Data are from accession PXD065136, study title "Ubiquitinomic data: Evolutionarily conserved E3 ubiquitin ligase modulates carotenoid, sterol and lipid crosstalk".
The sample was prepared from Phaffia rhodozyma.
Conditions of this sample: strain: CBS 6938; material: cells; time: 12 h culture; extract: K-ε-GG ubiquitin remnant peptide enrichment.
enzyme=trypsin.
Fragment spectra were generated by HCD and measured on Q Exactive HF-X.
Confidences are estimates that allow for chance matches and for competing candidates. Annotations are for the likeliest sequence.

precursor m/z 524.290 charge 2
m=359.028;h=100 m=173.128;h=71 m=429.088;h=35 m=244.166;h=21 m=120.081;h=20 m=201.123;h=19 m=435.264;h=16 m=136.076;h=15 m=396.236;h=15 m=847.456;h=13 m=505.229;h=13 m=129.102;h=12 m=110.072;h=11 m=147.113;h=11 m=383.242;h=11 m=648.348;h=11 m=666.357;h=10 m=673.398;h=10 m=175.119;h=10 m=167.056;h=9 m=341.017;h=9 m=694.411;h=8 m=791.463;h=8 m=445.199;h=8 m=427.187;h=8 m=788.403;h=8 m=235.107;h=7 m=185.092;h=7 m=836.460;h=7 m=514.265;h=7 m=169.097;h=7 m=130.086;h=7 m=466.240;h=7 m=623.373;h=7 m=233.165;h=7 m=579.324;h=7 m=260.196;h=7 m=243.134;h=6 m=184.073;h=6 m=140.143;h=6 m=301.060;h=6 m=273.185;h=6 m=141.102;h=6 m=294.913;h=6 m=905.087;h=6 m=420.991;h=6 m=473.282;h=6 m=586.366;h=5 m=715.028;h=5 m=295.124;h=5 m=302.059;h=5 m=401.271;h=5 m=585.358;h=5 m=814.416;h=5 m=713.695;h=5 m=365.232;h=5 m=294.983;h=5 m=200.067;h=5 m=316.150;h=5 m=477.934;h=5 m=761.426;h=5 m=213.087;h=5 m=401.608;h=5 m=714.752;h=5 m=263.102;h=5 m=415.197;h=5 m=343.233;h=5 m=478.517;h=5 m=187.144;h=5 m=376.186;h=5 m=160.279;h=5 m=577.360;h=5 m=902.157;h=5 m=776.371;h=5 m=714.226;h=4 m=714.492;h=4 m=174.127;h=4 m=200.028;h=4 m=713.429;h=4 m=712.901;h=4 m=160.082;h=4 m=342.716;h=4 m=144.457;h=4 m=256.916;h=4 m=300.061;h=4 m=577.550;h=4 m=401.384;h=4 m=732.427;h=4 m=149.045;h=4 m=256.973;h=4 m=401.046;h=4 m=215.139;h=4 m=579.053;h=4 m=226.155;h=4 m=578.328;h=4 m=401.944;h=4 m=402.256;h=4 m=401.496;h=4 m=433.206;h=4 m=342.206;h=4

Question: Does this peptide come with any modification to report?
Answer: Nope.

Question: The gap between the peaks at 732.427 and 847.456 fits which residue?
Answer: The interval measures 115.029 and matches aspartate (D), residue mass 115.027.

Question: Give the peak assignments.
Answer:
- 147.113: y1
- 244.166: y2
- 343.233: y3
- 585.358: y5
- 732.427: y6
- 847.456: y7
- 201.123: b2
- 316.150: b3
- 129.102: y1-H2O
- 130.086: y1-NH3
- 226.155: y2-H2O
- 173.128: a2
- 376.186: int. LDF
- 505.229: int. DFIE
- 120.081: imm F

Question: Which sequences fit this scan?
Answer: SLDFIEVPK (99%)
Likely co-fragmented peptide: SLQHLSIPAYTVLK (3+), giving y2 260.196, b4 466.240, b5 579.324, y5 623.373, b6 666.357, y6 694.411, y7 791.463